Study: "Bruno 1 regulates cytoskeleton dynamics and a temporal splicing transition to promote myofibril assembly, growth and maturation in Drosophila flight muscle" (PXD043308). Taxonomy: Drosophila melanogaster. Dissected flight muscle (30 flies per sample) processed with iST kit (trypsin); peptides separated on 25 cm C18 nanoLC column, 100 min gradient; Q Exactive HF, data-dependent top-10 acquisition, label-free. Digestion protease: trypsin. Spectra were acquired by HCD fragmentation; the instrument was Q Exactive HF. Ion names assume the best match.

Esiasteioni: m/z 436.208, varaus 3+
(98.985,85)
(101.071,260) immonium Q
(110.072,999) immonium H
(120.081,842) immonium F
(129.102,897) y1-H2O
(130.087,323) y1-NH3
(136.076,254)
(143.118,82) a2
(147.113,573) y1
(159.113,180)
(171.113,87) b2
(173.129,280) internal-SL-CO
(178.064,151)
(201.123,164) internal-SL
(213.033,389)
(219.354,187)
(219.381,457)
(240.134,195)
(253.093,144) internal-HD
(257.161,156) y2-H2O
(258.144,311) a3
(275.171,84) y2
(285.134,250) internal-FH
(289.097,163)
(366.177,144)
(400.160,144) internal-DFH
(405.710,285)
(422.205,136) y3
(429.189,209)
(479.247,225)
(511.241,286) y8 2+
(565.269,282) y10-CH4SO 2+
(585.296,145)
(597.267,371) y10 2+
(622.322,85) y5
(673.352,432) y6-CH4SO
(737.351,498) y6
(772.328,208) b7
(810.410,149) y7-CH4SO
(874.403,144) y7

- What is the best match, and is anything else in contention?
  LGDFHDSLM(ox)QK
Est. probability: 99%